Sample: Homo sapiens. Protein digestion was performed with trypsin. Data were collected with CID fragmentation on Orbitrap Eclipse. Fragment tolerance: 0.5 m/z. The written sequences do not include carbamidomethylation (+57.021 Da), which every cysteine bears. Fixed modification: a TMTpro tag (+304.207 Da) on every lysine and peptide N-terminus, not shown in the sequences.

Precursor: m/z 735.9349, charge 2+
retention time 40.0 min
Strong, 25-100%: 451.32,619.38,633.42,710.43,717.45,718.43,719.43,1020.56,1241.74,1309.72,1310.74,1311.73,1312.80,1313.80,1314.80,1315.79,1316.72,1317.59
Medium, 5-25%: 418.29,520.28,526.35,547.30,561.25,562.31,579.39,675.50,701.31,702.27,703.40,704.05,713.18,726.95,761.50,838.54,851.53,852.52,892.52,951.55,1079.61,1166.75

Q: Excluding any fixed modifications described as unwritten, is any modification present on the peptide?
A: No, none to report.

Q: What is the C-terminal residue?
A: That is lysine (K).

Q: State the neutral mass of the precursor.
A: (m/z − 1.00728) × 2 = 1469.855 Da.

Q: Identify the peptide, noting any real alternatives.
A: SQLQMQK, 0.99

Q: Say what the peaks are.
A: 1020.56 = b6+ | 633.42 = b3+ | 451.32 = y1+ | 710.43 = y3+ | 838.54 = y4+ | 579.39 = y2+ | 726.95 = parent-H2O++ | 892.52 = b5+ | 761.50 = b4+ | 951.55 = y5+ | 1079.61 = y6+ | 520.28 = b2+

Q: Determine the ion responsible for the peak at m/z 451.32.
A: The peak at m/z 451.32 is the ion y1+, which here means the last residue (K), charge 1+.

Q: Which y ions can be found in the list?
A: y1, y2, y3, y4, y5 and y6.

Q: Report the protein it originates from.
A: Interphotoreceptor matrix proteoglycan 1 (IMPG1, Q17R60), residues 266 to 272.